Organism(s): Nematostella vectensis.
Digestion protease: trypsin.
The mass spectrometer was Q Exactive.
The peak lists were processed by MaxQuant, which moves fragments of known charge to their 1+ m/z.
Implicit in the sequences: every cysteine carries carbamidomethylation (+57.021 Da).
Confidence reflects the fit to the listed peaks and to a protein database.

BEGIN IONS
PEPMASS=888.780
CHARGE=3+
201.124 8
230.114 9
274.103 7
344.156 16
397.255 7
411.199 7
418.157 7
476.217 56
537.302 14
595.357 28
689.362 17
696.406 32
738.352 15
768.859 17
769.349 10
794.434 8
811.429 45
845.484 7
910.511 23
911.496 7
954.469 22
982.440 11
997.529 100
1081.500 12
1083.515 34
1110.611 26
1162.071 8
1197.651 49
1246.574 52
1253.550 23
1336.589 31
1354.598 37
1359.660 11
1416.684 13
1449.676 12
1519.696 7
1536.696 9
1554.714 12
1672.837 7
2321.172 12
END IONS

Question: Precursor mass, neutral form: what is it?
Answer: 2663.318 Da, from (m/z − 1.00728) × 3.

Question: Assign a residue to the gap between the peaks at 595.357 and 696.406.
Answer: The residue mass of threonine (T) is 101.048, which matches the gap of 101.049.

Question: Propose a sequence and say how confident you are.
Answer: TGANPGFHEAVGDTLSLSVDTPTHLK
Confidence in the match: high, 99%

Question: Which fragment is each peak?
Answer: y9 (997.53); y11 (1197.65); y7 (811.43); b14 (1354.60); y6 (696.41); b14-H2O (1336.59); y5 (595.36); y10 (1110.61); b13 (1253.55); b16-H2O²⁺ (768.86); b4 (344.16); y22 (2321.17); b11 (1081.50); b15-H2O (1449.68); b16 (1554.71); b10 (982.44); b16-NH3²⁺ (769.35); b3 (230.11); b16-H2O (1536.70); int. LS (201.12); y3 (397.26); int. GDT (274.10)